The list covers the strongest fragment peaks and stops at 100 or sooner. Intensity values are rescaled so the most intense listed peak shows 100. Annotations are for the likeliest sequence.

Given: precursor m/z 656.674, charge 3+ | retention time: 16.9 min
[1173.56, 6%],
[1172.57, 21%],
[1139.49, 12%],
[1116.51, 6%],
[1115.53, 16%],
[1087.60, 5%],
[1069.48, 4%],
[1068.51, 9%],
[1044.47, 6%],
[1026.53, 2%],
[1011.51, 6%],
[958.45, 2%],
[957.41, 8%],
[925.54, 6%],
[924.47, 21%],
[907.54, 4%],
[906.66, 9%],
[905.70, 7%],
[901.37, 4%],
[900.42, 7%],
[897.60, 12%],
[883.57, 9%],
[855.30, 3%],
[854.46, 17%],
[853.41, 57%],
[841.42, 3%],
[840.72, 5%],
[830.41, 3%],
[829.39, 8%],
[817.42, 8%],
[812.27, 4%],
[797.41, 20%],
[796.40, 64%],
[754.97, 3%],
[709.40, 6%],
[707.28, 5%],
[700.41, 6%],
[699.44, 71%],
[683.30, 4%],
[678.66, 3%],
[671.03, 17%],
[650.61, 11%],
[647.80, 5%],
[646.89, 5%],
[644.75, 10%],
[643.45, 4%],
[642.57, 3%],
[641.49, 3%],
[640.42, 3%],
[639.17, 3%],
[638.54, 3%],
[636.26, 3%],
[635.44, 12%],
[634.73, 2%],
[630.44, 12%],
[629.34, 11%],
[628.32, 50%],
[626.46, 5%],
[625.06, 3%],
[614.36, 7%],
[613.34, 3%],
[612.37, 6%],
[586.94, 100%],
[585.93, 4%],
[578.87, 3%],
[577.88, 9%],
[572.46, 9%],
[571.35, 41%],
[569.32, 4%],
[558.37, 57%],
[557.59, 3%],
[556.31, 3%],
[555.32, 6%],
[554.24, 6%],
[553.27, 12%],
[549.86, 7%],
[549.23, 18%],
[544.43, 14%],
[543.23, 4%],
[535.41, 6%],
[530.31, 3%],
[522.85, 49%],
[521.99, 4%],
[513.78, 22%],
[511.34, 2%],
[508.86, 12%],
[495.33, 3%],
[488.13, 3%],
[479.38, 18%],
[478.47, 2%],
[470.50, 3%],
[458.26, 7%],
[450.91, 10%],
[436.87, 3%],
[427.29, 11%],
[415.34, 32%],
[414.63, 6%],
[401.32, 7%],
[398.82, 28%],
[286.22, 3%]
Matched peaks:
mz,ion
458.26,y4
571.35,y5
628.32,y6
796.40,y8
398.82,y8(2+)
853.41,y9
427.29,y9(2+)
924.47,y10
1011.51,y11
1068.51,y12
1139.49,y13
530.31,b3
643.45,b4
829.39,b6
900.42,b7
450.91,b7(2+)
957.41,b8
479.38,b8(2+)
1044.47,b9
522.85,b9(2+)
1115.53,b10
558.37,b10(2+)
1172.57,b11
586.94,b11(2+)
635.44,b12(2+)
671.03,b13(2+)
897.60,b18(2+)
553.27,y5-H2O
683.30,b5-NH3
1026.53,b9-H2O
513.78,b9-H2O(2+)
549.23,b10-H2O(2+)
577.88,b11-H2O(2+)
415.34,a2 or b6(2+)
699.44,y7 or b14(2+)
650.61,p-H2O(3+)
572.46,y5+i
629.34,y6+i
797.41,y8+i
830.41,b6+i
854.46,y9+i
901.37,b7+i
925.54,y10+i
958.45,b8+i
1069.48,y12+i
1116.51,b10+i
1173.56,b11+i
Putative peptide: (tmt)-RGSP(ox)GEAGSAGPAGP(ox)P(ox)GLR [0.75]

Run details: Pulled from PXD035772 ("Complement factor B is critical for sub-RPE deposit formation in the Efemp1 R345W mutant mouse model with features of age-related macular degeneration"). Material from Mus musculus was analysed. The peptides result from digestion with trypsin. Instrument: Orbitrap Fusion Lumos; fragmentation: CID. MS2 resolution: low (0.5 m/z tolerance).